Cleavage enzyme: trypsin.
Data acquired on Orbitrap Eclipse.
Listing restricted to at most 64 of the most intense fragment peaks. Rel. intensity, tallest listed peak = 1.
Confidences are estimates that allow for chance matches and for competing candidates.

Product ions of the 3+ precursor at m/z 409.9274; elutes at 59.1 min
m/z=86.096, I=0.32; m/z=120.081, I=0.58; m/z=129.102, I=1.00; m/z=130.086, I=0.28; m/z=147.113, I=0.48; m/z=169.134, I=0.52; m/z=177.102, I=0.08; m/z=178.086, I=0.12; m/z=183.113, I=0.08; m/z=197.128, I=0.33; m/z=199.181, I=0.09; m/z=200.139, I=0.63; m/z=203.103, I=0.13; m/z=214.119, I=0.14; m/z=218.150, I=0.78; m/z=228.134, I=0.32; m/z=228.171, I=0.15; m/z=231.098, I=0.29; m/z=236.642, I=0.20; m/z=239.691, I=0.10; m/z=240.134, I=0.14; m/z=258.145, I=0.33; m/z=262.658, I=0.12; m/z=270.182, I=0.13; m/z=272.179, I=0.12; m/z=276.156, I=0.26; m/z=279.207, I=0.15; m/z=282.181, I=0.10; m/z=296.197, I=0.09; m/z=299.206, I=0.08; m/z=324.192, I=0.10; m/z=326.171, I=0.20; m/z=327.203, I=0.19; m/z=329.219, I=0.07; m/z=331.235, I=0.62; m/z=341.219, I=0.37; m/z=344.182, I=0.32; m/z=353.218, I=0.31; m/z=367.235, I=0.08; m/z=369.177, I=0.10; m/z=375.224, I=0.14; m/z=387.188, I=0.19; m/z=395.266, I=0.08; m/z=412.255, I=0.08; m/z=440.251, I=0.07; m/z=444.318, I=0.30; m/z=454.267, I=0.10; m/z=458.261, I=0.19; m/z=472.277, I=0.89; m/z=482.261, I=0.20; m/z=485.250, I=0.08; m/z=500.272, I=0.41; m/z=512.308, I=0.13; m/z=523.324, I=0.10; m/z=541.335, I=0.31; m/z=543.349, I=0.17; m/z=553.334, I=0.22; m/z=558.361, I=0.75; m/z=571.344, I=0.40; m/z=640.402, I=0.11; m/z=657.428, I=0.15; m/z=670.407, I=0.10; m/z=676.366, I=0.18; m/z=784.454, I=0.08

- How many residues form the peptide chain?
  Peptide length = 11 residues.

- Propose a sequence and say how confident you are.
  VKTELVNLLAK
Match confidence: 99%
Could also be: none found

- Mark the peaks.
  86.096 (imm. L/I); 129.102 (y1-H2O); 130.086 (y1-NH3); 147.113 (y1); 200.139 (y2-H2O); 218.150 (y2); 228.171 (b2); 326.171 (internal-TEL-H2O); 327.203 (internal-LVN); 329.219 (b3); 331.235 (y3); 341.219 (internal-NLL); 344.182 (internal-TEL); 412.255 (internal-NLLA); 440.251 (b4-H2O); 444.318 (y4); 458.261 (b4); 472.277 (internal-KTEL); 541.335 (b10^2); 543.349 (a5); 553.334 (b5-H2O); 558.361 (y5); 571.344 (b5); 640.402 (y6-NH3); 657.428 (y6); 670.407 (b6); 784.454 (b7)